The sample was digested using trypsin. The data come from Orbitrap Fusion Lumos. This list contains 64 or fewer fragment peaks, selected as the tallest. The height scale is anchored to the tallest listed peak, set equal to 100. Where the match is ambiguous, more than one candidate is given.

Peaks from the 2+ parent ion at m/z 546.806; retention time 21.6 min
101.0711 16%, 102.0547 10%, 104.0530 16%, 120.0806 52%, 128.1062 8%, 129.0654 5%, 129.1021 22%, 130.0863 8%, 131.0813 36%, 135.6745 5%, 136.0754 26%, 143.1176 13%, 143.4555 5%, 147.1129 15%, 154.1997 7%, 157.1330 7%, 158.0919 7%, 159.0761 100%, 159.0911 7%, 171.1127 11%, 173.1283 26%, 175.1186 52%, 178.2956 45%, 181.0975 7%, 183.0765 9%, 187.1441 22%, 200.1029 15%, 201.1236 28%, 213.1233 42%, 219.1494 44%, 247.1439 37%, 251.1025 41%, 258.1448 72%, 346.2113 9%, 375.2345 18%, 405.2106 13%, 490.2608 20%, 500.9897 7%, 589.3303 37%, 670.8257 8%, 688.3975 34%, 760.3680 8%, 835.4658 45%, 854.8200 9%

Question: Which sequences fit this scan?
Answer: SAVFVVDTVR [99%]

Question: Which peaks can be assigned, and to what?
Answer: imm(F) (120.0806) | a2 (131.0813) | int(AV-CO) (143.1176) | y1-NH3 (158.0919) | b2 (159.0761) | int(AV) (171.1127) | int(TV-CO) (173.1283) | y1 (175.1186) | int(TV) (201.1236) | int(VF-CO) (219.1494) | int(VF) (247.1439) | b3 (258.1448) | int(VFV) (346.2113) | y3 (375.2345) | b4 (405.2106) | y4 (490.2608) | y5 (589.3303) | y6 (688.3975) | y7 (835.4658)

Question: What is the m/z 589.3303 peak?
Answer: Peak at m/z 589.3303, assigned y5: the last 5 residues (VDTVR), charge 1+.

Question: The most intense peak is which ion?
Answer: m/z 159.0761 is identified as b2, representing the first 2 residues (SA), charge 1+.

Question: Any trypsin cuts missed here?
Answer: None.

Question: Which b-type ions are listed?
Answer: b2, b3 and b4.